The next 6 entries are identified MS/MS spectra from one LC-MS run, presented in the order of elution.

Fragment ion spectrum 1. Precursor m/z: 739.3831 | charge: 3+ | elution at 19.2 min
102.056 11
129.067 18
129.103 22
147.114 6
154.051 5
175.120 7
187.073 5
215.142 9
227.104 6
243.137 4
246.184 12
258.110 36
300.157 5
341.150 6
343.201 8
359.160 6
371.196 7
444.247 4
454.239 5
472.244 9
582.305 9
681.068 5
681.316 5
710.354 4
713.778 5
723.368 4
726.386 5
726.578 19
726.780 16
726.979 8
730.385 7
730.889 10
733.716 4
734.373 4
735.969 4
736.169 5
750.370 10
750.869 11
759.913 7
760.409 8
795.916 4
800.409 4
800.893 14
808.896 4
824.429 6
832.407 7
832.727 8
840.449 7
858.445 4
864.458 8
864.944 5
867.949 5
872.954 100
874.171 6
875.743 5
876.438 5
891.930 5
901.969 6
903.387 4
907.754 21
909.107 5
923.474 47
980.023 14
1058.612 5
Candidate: AGEITPEMETVAKRENVDVK (prob. 90%)
Calculated monoisotopic mass: 2215.1154 Da | Cleavages seen: 9 of 19 | Protein match: Phosphomethylpyrimidine synthase (DEACI_0775, A0A8S0Y1Z0) | Location: 12-31
Identified fragments:
147.114  y1
246.184  y2
1058.612  y9
759.913  y13^2+
824.429  y14^2+
872.954  y15^2+
923.474  y16^2+
980.023  y17^2+
129.067  b2
258.110  b3
371.196  b4
472.244  b5
129.103  y1-18
343.201  y3-18
454.239  b5-18
444.247  a5
733.716  parent-17^3+
187.073  internal-GE
215.142  internal-IT
227.104  internal-PE
243.137  internal-EI
300.157  internal-GEI
102.056  immonium E
760.409  y13^2+ iso1

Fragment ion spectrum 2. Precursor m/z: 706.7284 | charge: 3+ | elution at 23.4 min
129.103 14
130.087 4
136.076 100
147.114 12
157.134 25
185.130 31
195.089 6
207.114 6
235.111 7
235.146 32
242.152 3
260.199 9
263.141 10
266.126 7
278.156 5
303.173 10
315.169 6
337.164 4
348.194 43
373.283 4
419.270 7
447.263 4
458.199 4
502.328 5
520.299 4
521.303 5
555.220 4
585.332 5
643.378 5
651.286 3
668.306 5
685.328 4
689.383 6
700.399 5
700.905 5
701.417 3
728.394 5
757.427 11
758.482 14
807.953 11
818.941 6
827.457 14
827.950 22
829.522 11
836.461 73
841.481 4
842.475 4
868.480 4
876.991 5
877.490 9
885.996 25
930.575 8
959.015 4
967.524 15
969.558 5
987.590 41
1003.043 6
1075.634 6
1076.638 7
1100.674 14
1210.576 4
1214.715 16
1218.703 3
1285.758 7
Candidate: LAYVGTNNANLGTAGAKEILK (prob. 99%)
Calculated monoisotopic mass: 2117.1481 Da | Cleavages seen: 18 of 20 | Protein match: Periplasmic binding protein domain (DEACI_1349, A0A8S0WXK9) | Location: 137-157
Identified fragments:
147.114  y1
260.199  y2
373.283  y3
502.328  y4
758.482  y7
829.522  y8
930.575  y9
987.590  y10
1100.674  y11
1214.715  y12
1285.758  y13
643.378  y13^2+
700.399  y14^2+
757.427  y15^2+
807.953  y16^2+
836.461  y17^2+
885.996  y18^2+
967.524  y19^2+
1003.043  y20^2+
185.130  b2
348.194  b3
447.263  b4
129.103  y1-18
130.087  y1-17
827.457  y17-18^2+
827.950  y17-17^2+
876.991  y18-18^2+
877.490  y18-17^2+
959.015  y19-17^2+
157.134  a2
419.270  a4
207.114  internal-AY-28
235.111  internal-AY
235.146  internal-YV-28
263.141  internal-YV
136.076  immonium Y
700.905  y14^2+ iso1

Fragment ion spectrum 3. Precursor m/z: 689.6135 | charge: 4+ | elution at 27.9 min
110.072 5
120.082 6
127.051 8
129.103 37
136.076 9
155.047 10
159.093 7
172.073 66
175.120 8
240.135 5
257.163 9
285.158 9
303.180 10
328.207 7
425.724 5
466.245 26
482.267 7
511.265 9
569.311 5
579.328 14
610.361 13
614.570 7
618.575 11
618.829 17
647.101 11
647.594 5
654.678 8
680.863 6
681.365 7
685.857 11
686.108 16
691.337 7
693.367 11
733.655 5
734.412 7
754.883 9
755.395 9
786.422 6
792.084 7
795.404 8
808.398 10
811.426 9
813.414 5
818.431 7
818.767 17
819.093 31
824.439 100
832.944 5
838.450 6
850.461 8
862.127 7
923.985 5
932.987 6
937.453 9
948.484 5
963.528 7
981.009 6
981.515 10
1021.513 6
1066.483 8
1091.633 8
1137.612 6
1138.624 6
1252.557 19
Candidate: GNLPQREPEILKKWEEDNLYQR (prob. 99%)
Calculated monoisotopic mass: 2754.4089 Da | Cleavages seen: 16 of 21 | Protein match: Isoleucine--tRNA ligase (ileS, A0A8S0W560) | Location: 18-39
Identified fragments:
175.120  y1
303.180  y2
466.245  y3
579.328  y4
693.367  y5
808.398  y6
937.453  y7
1066.483  y8
1252.557  y9
754.883  y11^2+
811.426  y12^2+
981.009  y15^2+
792.084  y18^3+
824.439  y19^3+
618.575  y19^4+
862.127  y20^3+
172.073  b2
285.158  b3
795.404  b7
1021.513  b9
511.265  b9^2+
818.431  b20^3+
923.985  y14-17^2+
155.047  b2-17
257.163  a3
136.076  immonium Y
159.093  immonium W
618.829  y19^4+ iso1
818.767  b20^3+ iso1
981.515  y15^2+ iso1

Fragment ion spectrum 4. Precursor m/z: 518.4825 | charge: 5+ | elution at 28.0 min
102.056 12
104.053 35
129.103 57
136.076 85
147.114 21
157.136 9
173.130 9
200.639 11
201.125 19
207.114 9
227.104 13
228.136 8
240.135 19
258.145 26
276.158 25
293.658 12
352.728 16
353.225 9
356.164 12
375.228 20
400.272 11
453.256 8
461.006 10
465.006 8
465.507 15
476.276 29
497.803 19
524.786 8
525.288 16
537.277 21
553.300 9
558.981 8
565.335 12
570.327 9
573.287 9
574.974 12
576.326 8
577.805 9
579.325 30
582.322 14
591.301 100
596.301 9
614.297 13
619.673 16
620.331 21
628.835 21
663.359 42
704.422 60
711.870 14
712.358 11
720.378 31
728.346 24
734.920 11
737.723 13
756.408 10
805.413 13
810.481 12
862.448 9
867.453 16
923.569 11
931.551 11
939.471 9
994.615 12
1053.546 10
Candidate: MEKGPANPEVKEKVLAYLDTVEK (prob. 90%)
Calculated monoisotopic mass: 2587.3567 Da | Cleavages seen: 8 of 22 | Protein match: MarR-type HTH domain (DEACI_0670, A0A8S0WW30) | Location: 1-23
Identified fragments:
147.114  y1
276.158  y2
375.228  y3
476.276  y4
591.301  y5
867.453  y7
614.297  b6
728.346  b7
129.103  y1-18
258.145  y2-18
573.287  y5-18
356.164  b7-17^2+
102.056  immonium E
104.053  immonium M
136.076  immonium Y

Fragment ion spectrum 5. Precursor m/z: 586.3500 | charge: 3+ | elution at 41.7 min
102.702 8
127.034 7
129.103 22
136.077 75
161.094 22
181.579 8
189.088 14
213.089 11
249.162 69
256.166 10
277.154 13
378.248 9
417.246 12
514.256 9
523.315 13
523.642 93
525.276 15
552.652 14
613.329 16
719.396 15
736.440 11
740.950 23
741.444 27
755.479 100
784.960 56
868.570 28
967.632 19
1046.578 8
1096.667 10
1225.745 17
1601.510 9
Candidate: YIAALEEVLPLLREK (prob. 90%)
Calculated monoisotopic mass: 1756.0135 Da | Cleavages seen: 6 of 14 | Protein match: 2-hydroxyglutaryl-CoA dehydratase, D-component (DEACI_1855, A0A8S0WFN1) | Location: 247-261
Identified fragments:
755.479  y6
378.248  y6^2+
868.570  y7
967.632  y8
1096.667  y9
740.950  y13^2+
277.154  b2
741.444  b13^2+
129.103  y1-18
249.162  a2
256.166  internal-IAA
136.077  immonium Y

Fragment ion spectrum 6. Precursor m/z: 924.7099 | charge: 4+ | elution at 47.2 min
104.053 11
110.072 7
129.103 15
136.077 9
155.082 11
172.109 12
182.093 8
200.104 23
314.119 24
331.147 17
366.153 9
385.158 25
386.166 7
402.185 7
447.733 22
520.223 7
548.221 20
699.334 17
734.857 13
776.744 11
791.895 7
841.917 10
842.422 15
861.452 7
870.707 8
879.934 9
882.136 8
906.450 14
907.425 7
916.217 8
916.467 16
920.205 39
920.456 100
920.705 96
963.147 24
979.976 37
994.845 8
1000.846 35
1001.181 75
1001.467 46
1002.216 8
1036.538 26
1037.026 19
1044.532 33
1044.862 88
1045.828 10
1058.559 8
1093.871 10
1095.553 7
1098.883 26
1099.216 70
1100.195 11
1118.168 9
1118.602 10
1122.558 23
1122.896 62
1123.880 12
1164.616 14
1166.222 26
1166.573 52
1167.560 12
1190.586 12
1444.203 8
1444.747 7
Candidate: QAMAYMLDEDTVKKLFETIAPQYDGRQGGYTR (prob. 90%)
Calculated monoisotopic mass: 3694.7760 Da | Cleavages seen: 14 of 31 | Protein match: Large ribosomal subunit protein bL17 (rplQ, A0A8S0W6V1) | Location: 61-92
Identified fragments:
447.733  y8^2+
699.334  y12^2+
734.857  y13^2+
841.917  y15^2+
906.450  y16^2+
979.976  y17^2+
1036.538  y18^2+
1164.616  y20^2+
776.744  y20^3+
1444.203  y25^2+
963.147  y25^3+
1000.846  y26^3+
1044.532  y27^3+
1098.883  y28^3+
1122.558  y29^3+
1166.222  y30^3+
200.104  b2
331.147  b3
402.185  b4
182.093  b2-18
314.119  b3-17
385.158  b4-17
548.221  b5-17
172.109  a2
920.205  parent-18^4+
920.456  parent-17^4+
366.153  internal-MAY
104.053  immonium M
136.077  immonium Y
842.422  y15^2+ iso1
920.705  parent-17^4+ iso1
1001.181  y26^3+ iso1
1044.862  y27^3+ iso1
1099.216  y28^3+ iso1
1122.896  y29^3+ iso1

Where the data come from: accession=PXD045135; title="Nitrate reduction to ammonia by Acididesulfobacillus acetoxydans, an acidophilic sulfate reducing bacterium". The origin of the sample is Acididesulfobacillus acetoxydans. Conditions of this sample: strain: DSM 29876; material: cells; medium: anoxic basal medium with glycerol and yeast extract; time: mid-exponential phase; treatment: sulfate as electron acceptor (20 mM sulfate). Enzyme used for proteolysis: trypsin. Tandem mass spectra were obtained on Orbitrap Exploris 480 by means of HCD fragmentation.